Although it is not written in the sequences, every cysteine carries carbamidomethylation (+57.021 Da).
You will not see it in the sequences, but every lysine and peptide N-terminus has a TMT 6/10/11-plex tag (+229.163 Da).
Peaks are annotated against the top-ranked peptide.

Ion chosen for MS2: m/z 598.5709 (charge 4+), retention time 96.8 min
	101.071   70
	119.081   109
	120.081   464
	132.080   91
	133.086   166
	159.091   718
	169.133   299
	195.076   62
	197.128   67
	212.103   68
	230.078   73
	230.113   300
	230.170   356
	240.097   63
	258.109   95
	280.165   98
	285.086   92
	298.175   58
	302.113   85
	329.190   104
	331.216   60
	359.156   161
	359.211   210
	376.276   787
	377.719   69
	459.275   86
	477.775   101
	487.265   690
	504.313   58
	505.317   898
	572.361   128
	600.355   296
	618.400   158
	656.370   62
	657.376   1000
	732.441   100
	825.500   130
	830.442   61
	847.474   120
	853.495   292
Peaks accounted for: y1+ +K at 376.276; y2+ +E at 505.317; y3+ +L at 618.400; y4+ +N at 732.441; y5+ +D at 847.474; b1+ +E at 359.211; b2+ +Q at 487.265; b3+ +L at 600.355; b4+ +G at 657.376; b6+ +PV at 853.495; y5-NH3+ at 830.442; a1+ at 331.216; a2+ at 459.275; a3+ at 572.361; a6+ at 825.500; int. PV-CO at 169.133; int. PV at 197.128; int. TQ-H2O at 212.103; int. DN at 230.078; int. TQ at 230.113; int. QE-H2O at 240.097; int. QE at 258.109; int. PVT-H2O at 280.165; int. PVT at 298.175; int. WD at 302.113; int. TQE at 359.156; Q immonium at 101.071; F immonium at 120.081; W immonium at 159.091; cleaved tag at 230.170
ID: EQLGPVTQEFWDNLEK
Match probability: 0.99
Modifications: only the fixed ones
Chemical formula: C103[13C]8H169N23[15N]2O33
Mass error: +0.9 ppm
Neutral mass: 2390.254 Da

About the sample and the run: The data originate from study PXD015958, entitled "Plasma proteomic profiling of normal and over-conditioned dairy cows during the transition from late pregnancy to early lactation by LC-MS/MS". The sample under study is from Bos taurus. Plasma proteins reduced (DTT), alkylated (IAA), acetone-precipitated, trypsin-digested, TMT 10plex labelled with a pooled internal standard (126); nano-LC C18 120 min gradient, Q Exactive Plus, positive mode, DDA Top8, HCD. Recorded for this sample: strain: Holstein; material: blood plasma. enzyme=trypsin. Data acquired on Q Exactive Plus.